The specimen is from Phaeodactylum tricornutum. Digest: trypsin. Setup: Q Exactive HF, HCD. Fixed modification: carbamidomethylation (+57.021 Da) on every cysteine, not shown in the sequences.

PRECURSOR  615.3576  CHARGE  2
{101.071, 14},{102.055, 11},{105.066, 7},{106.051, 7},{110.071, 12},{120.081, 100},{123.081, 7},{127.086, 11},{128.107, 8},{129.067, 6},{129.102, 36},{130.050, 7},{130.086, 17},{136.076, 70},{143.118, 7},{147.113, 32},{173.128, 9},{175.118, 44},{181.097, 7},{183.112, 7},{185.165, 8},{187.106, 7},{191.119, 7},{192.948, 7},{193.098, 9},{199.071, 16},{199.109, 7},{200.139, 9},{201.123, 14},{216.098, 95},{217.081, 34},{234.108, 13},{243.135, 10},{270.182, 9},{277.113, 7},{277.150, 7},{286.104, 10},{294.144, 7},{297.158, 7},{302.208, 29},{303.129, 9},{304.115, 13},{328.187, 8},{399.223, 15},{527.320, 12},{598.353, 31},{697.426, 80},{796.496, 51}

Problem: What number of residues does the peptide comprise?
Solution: It has 12 residues.

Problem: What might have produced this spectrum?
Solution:
- KADLVAVVLSQS | 0.99

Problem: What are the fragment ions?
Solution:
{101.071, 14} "imm Q",{102.055, 11} "?",{105.066, 7} "?",{106.051, 7} "y1",{110.071, 12} "?",{120.081, 100} "?",{123.081, 7} "?",{127.086, 11} "?",{128.107, 8} "?",{129.067, 6} "?",{129.102, 36} "?",{130.050, 7} "?",{130.086, 17} "?",{136.076, 70} "?",{143.118, 7} "?",{147.113, 32} "?",{173.128, 9} "?",{175.118, 44} "?",{181.097, 7} "?",{183.112, 7} "b2-17",{185.165, 8} "?",{187.106, 7} "?",{191.119, 7} "?",{192.948, 7} "?",{193.098, 9} "?",{199.071, 16} "?",{199.109, 7} "?",{200.139, 9} "b2",{201.123, 14} "?",{216.098, 95} "y2-18",{217.081, 34} "y2-17",{234.108, 13} "y2",{243.135, 10} "?",{270.182, 9} "internal-VAV",{277.113, 7} "?",{277.150, 7} "?",{286.104, 10} "?",{294.144, 7} "?",{297.158, 7} "b3-18",{302.208, 29} "?",{303.129, 9} "y3-18",{304.115, 13} "y3-17",{328.187, 8} "internal-DLV",{399.223, 15} "internal-ADLV",{527.320, 12} "b5",{598.353, 31} "b6",{697.426, 80} "b7",{796.496, 51} "b8"